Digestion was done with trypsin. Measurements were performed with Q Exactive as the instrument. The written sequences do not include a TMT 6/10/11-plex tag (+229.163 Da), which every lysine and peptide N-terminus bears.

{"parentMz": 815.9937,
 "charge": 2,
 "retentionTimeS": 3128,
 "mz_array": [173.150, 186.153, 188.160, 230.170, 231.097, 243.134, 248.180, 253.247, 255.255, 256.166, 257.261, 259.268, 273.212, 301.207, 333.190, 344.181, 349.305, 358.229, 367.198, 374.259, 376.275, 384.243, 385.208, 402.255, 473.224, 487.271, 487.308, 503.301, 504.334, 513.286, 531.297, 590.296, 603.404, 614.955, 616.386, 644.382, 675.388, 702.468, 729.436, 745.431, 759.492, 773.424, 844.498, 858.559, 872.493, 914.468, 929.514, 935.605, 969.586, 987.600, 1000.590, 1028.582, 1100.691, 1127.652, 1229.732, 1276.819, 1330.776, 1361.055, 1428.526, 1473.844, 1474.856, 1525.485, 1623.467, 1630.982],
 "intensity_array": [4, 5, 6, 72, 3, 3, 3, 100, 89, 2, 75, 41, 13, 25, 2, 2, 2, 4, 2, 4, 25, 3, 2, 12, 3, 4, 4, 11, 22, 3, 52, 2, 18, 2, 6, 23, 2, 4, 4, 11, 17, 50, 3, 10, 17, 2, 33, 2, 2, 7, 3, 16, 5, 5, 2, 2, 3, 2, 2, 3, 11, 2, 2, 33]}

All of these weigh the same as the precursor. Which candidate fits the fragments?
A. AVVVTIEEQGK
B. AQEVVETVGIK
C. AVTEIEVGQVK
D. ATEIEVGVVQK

Which one? D, ATEIEVGVVQK. Number of matched b and y ions: 3 for A, 3 for B, 7 for C and 19 for D.

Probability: 99%
Fragment assignments: [(230.17, "intact tag"), (231.10, "int TE"), (243.13, "int EI"), (256.17, "int VGV"), (273.21, "a1"), (301.21, "b1"), (344.18, "int TEI"), (374.26, "a2"), (376.28, "y1"), (384.24, "b2-H2O"), (385.21, "int EVGV"), (402.26, "b2"), (473.22, "int TEIE"), (487.31, "y2-NH3"), (503.30, "a3"), (504.33, "y2"), (513.29, "b3-H2O"), (531.30, "b3"), (603.40, "y3"), (616.39, "a4"), (644.38, "b4"), (702.47, "y4"), (745.43, "a5"), (759.49, "y5"), (773.42, "b5"), (844.50, "a6"), (858.56, "y6"), (872.49, "b6"), (929.51, "b7"), (969.59, "y7-H2O"), (987.60, "y7"), (1000.59, "a8"), (1028.58, "b8"), (1100.69, "y8"), (1127.65, "b9"), (1229.73, "y9"), (1330.78, "y10"), (1630.98, "precursor")]